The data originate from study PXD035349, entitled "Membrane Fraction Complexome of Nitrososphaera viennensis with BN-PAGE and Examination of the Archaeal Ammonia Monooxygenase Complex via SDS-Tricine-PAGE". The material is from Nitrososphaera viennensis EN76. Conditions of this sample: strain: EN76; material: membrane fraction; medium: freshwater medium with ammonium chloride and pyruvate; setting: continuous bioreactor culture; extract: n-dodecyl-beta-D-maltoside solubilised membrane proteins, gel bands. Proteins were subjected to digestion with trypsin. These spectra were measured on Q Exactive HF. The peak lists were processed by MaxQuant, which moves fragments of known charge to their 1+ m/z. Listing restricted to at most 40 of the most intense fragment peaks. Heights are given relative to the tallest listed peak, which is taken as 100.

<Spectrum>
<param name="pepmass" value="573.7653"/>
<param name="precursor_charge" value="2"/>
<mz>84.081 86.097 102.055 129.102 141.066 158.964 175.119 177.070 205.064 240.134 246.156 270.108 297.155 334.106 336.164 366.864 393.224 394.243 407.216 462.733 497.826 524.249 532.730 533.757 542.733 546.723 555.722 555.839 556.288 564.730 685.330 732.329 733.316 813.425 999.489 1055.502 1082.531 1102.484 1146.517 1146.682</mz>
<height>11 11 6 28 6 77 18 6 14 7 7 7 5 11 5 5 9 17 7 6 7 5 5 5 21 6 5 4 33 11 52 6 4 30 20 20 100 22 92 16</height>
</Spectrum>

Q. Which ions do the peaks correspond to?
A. 175.12 = y1 +R | 246.16 = y2 +A | 393.22 = y3 +F | 556.29 = y4 +Y | 685.33 = y5 +E | 813.43 = y6 +K | 407.22 = y6^2+ | 999.49 = y8 +GE | 205.06 = b2 +M[+15.9949]G | 334.11 = b3 +E | 462.73 = y7-H2O^2+ | 141.07 = b2-CH4SO | 270.11 = b3-CH4SO | 177.07 = a2 | 1146.52 = precursor | 84.08 = immonium K-NH3 | 102.06 = immonium E

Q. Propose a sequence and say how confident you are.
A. M[+15.9949]GEKEYFAR (prob. 99%)

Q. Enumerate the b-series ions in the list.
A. b2 and b3.

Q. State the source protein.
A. Zinc-ribbon domain-containing protein (NVIE_022600, A0A060HTV1), residues 41 to 49.